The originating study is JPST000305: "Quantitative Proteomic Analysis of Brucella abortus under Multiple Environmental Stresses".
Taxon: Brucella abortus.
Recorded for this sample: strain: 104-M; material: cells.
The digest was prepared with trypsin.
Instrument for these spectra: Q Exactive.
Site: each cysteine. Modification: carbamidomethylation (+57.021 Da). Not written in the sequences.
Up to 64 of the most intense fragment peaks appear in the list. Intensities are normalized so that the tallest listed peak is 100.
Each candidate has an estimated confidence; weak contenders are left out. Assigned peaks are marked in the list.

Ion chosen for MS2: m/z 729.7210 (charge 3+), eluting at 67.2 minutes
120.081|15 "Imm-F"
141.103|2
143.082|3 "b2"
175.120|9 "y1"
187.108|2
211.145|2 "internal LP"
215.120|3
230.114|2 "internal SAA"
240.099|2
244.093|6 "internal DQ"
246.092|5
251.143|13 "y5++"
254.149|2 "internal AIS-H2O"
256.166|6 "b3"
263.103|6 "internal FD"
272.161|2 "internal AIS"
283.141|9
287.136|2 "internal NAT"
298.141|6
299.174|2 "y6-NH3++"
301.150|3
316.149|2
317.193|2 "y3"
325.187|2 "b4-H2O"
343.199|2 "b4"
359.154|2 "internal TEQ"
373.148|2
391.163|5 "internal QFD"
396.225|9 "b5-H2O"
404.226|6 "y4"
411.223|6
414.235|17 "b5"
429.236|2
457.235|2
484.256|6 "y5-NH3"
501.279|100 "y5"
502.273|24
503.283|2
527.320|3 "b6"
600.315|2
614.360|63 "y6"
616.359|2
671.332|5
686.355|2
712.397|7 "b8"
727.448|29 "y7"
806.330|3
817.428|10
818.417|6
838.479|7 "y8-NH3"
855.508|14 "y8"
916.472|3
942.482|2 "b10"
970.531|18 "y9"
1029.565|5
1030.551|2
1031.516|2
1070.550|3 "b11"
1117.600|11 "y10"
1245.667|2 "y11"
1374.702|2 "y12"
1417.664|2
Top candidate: AAISAINATEQFDQILPSAAR 0.99
PTMs: none
Molecular formula: C95H155N27O32
Calculated monoisotopic mass: 2186.1331 Da
Bond coverage: 17 of 20